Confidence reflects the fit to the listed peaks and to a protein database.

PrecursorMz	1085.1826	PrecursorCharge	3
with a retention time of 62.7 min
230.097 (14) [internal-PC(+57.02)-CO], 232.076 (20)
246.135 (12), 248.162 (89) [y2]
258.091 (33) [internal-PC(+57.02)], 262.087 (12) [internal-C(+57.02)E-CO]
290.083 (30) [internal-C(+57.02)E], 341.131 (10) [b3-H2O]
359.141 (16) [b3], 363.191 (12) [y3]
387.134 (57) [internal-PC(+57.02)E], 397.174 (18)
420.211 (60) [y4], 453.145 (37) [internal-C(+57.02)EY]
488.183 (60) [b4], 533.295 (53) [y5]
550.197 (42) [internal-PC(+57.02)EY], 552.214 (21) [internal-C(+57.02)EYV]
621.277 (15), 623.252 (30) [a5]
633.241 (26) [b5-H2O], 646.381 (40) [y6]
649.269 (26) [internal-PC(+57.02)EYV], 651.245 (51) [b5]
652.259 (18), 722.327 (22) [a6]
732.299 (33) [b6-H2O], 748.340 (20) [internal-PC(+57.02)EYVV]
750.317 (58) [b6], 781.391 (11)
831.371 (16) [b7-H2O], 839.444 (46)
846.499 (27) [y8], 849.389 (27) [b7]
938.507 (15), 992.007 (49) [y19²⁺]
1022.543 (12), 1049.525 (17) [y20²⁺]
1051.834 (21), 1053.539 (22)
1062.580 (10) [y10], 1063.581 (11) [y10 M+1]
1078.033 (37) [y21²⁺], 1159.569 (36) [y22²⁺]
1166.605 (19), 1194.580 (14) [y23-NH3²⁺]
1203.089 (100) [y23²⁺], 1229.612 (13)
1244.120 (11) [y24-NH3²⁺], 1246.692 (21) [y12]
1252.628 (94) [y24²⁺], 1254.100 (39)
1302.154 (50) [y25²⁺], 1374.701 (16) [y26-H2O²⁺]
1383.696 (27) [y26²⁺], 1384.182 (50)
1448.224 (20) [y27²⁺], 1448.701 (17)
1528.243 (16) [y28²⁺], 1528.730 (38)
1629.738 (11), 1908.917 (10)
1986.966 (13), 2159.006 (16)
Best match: TPC(+57.02)EYVVSYGDGSYTRGDLASESILLGDTK
P(correct): 99%
Lower-ranked matches: none
Modified residues: carbamidomethylation on C3; Chemical formula: C140H217N35O52S; Calculated mass: 3252.5133 Da; Explained intensity: 77%; Bonds covered: 18 of 29; Measured neutral mass: 3252.526 Da; Order not shown by the fragments: T1-P2, G12-D18, L19-A20, S21-E22, S23-I24, T29-K30

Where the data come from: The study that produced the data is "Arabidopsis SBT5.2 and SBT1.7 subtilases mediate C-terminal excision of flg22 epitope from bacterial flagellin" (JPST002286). Experimental condition: organism: Arabidopsis thaliana; strain: Columbia; material: submerged culture medium; genotype: wild type; medium: B5 liquid medium with 1% sucrose; extract: Lys-C/trypsin digest. The digest was prepared with trypsin. Spectra were recorded on Q Exactive using HCD fragmentation.